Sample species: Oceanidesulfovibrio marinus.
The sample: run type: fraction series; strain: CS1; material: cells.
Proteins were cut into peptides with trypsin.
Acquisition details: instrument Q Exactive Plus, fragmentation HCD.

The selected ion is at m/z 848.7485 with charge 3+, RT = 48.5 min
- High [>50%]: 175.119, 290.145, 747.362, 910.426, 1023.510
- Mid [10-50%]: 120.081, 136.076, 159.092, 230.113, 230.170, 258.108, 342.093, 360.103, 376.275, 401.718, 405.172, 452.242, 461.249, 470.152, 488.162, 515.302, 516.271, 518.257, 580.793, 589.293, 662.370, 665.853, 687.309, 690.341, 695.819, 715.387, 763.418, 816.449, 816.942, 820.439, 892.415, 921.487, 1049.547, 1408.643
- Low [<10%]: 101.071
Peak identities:
y1 +R	175.119
y2 +D	290.145
y3 +D	405.172
y4 +L	518.257
y5 +A	589.293
y6 +T	690.341
y7 +G	747.362
y8 +Y	910.426
y9 +I	1023.510
b3 +(+229.16)-GLD	515.302
b4 +F	662.370
b5 +T	763.418
b6 +G	820.439
b7 +T	921.487
b8 +Q	1049.547
b11 +EDD	1408.643
y8-H2O	892.415
internal TQ	230.113
internal QE	258.108
internal EDD-H2O	342.093
internal EDD	360.103
internal QEDD	488.162
Imm-Q	101.071
Imm-F	120.081
Imm-Y	136.076
tag ion	230.170
Leading candidate: (+229.16)-GLDFTGTQEDDIIYGTALDDR
Assignment confidence: confident
Calculated monoisotopic mass: 2543.2230 Da; Matched intensity: 80%; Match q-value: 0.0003; Order not shown by the fragments: G1-D3, E9-D11